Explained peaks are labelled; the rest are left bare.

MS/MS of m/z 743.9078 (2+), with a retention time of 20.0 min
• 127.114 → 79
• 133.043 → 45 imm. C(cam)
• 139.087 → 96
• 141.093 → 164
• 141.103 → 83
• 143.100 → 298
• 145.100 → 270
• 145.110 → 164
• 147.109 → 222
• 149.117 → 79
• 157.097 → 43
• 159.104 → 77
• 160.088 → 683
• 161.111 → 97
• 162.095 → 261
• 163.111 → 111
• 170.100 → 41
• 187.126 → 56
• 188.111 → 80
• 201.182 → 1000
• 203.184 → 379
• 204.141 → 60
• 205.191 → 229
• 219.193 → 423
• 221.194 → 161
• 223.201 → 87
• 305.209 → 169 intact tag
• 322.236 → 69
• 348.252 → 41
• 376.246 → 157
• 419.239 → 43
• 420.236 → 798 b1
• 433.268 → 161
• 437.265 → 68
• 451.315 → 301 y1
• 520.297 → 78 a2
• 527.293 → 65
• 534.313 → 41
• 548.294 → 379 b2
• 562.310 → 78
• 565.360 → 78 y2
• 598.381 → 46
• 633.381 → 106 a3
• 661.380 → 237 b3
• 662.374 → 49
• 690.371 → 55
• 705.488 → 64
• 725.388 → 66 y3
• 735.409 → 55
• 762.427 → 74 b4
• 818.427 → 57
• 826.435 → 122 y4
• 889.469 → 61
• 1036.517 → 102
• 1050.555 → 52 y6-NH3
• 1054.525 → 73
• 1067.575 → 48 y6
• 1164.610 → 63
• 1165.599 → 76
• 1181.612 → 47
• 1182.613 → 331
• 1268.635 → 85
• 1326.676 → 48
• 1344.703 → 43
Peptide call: [iTRAQ8plex]-DQLTC[Carbamidomethyl]NK[iTRAQ8plex]
Conf.: firm, 99%
Other possibilities: n/a
Calculated mass: 1485.8071 Da | Precursor mass error: -4.1 ppm | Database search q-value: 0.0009 | Protein match: Complement C3 (C3, P01024) | Residues: 1354-1360 | Taxon: Homo sapiens

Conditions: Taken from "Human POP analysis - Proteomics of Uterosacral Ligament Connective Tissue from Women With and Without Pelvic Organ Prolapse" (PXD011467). The sample was prepared from Homo sapiens. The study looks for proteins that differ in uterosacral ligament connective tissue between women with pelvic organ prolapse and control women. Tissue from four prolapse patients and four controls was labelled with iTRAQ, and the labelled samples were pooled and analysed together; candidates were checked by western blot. Recorded for this sample: material: uterosacral ligament connective tissue. Proteins were digested with trypsin. Spectra were acquired on Q Exactive.